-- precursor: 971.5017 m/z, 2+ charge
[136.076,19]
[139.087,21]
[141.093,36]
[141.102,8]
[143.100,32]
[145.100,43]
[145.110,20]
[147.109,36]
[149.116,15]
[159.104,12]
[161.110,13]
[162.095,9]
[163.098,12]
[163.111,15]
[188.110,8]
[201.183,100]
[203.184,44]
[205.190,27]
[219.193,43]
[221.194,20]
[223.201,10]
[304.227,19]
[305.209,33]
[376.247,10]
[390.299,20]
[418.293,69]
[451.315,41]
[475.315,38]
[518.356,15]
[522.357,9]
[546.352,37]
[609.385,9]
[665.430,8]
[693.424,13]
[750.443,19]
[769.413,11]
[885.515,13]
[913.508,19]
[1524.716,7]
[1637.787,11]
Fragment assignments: 451.32 -> y1; 522.36 -> y2; 609.39 -> y3; 769.41 -> y4; 1524.72 -> y11; 418.29 -> b1; 475.32 -> b2; 546.35 -> b3; 693.42 -> b4; 750.44 -> b5; 913.51 -> b6; 390.30 -> a1; 518.36 -> a3; 665.43 -> a4; 885.52 -> a6; 136.08 -> Imm-Y; 305.21 -> cleaved tag
Leading candidate: (+304.21)-IGAFGYMEC(+57.02)SAK(+304.21) (very strong, 99%)
Error: -3.1 ppm
Intensity explained: 40%
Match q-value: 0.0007
Protein match: Transforming protein RhoA (RHOA, P61586)
Organism: Homo sapiens
Order not shown by the fragments: M7-E8

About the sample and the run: The sample derives from Homo sapiens. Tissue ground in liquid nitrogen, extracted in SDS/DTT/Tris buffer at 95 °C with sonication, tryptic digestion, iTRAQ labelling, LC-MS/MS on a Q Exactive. Sample conditions: material: uterosacral ligament connective tissue. The enzyme used for digestion was trypsin. The mass spectrometer was Q Exactive.